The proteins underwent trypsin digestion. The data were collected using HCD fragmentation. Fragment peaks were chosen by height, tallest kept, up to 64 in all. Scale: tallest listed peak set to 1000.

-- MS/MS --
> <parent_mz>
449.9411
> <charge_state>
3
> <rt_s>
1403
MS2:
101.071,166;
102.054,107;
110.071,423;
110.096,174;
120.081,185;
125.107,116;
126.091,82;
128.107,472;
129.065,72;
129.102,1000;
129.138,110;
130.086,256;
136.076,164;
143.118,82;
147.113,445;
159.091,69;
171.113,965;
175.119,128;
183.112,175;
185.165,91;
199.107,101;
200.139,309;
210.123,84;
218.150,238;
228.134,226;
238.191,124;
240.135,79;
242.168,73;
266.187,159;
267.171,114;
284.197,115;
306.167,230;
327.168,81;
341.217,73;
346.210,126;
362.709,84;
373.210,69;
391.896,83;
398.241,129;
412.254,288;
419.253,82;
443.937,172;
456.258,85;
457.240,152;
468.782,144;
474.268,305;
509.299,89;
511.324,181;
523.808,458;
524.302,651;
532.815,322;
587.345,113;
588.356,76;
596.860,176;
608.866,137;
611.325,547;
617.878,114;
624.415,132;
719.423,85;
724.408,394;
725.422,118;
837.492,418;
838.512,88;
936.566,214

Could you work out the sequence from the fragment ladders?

The 3+ precursor at m/z 449.9411 corresponds to a neutral mass of 1346.801 Da.

y ions in order from the C-terminus, measured from water plus a proton (19.018):
y1 147.113: +128.095 = K
y2 218.150: +71.037 = A
y3 346.210: +128.060 = Q
y4 474.268: +128.058 = Q
y5 611.325: +137.057 = H
y6 724.408: +113.083 = L/I
y7 837.492: +113.084 = L/I
y8 936.566: +99.074 = V
Beyond the last y ion, up to the whole peptide (MH+): 411.24 = an unassigned stretch

Series: b; read from: N-terminus; start: a proton (1.007):
b 284.197: +283.190 = an unassigned stretch
b 412.254: +128.057 = Q
b 511.324: +99.070 = V
b 624.415: +113.091 = L/I

What the steps support is [283.190]QVLLHQQAK; they leave the rest open. Each L may be isoleucine.

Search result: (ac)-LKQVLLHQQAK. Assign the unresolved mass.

The gap of 283.190 is (ac)-LK, calculated 283.190.
Calculated mass 1346.803 Da; observed 1346.801 Da.

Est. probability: 0.99
Assigned peaks: 101.071 = imm(Q); 110.071 = imm(H); 128.107 = a1+; 129.102 = y1-H2O+; 130.086 = y1-NH3+; 147.113 = y1+; 200.139 = y2-H2O+; 218.150 = y2+; 228.134 = internal QV; 266.187 = b2-H2O+; 267.171 = b2-NH3+; 284.197 = b2+; 306.167 = y5++; 341.217 = internal QVL; 346.210 = y3+; 362.709 = y6++; 398.241 = y10+++; 412.254 = b3+; 419.253 = y7++; 443.937 = precursor-H2O+++; 456.258 = y4-H2O+; 457.240 = y4-NH3+; 468.782 = y8++; 474.268 = y4+; 511.324 = b4+; 524.302 = y9-NH3++; 532.815 = y9++; 588.356 = y10-NH3++; 596.860 = y10++; 611.325 = y5+; 624.415 = b5+; 724.408 = y6+; 837.492 = y7+; 936.566 = y8+